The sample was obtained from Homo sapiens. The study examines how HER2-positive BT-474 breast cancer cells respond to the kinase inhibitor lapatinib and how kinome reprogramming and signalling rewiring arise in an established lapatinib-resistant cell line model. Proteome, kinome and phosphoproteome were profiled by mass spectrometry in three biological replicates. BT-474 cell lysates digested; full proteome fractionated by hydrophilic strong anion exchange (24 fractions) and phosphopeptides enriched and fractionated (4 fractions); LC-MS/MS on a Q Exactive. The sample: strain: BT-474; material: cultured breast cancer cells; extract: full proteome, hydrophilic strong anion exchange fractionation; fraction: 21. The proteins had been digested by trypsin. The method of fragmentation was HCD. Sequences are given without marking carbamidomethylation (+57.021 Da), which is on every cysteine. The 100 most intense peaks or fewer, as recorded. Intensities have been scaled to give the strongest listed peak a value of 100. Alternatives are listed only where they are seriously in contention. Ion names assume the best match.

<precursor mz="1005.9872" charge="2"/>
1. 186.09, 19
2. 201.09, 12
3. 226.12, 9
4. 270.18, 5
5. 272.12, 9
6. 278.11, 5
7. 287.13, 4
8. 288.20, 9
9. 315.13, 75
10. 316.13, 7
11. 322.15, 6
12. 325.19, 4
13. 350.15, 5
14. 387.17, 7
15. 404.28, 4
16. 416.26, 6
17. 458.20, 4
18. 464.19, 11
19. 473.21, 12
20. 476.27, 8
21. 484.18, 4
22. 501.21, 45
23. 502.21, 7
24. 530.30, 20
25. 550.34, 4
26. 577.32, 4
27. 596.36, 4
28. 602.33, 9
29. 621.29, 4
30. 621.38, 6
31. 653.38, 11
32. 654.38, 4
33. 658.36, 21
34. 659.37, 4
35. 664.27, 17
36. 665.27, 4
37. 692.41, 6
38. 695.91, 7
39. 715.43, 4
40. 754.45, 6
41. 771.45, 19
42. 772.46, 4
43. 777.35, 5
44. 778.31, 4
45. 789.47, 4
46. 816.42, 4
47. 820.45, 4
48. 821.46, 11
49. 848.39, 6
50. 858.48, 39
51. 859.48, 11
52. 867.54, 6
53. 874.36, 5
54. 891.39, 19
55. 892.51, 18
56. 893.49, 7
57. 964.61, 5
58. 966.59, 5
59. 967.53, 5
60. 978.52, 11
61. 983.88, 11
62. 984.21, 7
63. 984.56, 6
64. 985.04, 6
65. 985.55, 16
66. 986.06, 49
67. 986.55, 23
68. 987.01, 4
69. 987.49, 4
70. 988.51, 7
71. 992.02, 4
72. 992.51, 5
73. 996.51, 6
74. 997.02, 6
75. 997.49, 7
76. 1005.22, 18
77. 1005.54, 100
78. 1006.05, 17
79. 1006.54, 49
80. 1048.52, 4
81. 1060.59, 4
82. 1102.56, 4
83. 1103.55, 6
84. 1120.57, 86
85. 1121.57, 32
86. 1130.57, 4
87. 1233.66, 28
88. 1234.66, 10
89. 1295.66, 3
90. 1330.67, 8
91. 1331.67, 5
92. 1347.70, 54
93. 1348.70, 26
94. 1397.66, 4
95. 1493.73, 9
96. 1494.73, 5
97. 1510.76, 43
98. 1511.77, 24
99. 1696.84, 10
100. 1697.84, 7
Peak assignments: 288.20 is y2 +LR, 416.26 is y3 +Q, 530.30 is y4 +N, 658.36 is y5 +Q, 771.45 is y6 +L, 858.48 is y7 +S, 1120.57 is y9 +DF, 1233.66 is y10 +I, 1347.70 is y11 +N, 1510.76 is y12 +Y, 1696.84 is y13 +W, 186.09 is b2 +[+43.0058]-AA, 315.13 is b3 +E, 501.21 is b4 +W, 664.27 is b5 +Y, 778.31 is b6 +N, 988.51 is y8-NH3, 1102.56 is y9-H2O, 1103.55 is y9-NH3, 1330.67 is y11-NH3, 1493.73 is y12-NH3, 874.36 is b7-NH3, 287.13 is a3, 473.21 is a4, 201.09 is int AE, 278.11 is int YN, 316.13 is int EW, 322.15 is int WY-CO, 350.15 is int WY, 387.17 is int AEW, 464.19 is int WYN, 502.21 is b4 iso1, 659.37 is y5 iso1, 665.27 is b5 iso1, 859.48 is y7 iso1, 1121.57 is y9 iso1, 1234.66 is y10 iso1, 1331.67 is y11-NH3 iso1, 1348.70 is y11 iso1, 1494.73 is y12-NH3 iso1, 1511.77 is y12 iso1, 1697.84 is y13 iso1
First choice: [+43.0058]-AAEWYNIDFSLQNQLR
Confidence in the match: confident, 99%
Mods: carbamylation on the N-terminus
Formula: C90H131N25O28
Error: +0.2 ppm
Share of listed intensity explained: 56%
Bonds covered: 12 of 15
Protein's organism: Homo sapiens
Order taken from the database: A1-A2, D8-F9, L15-R16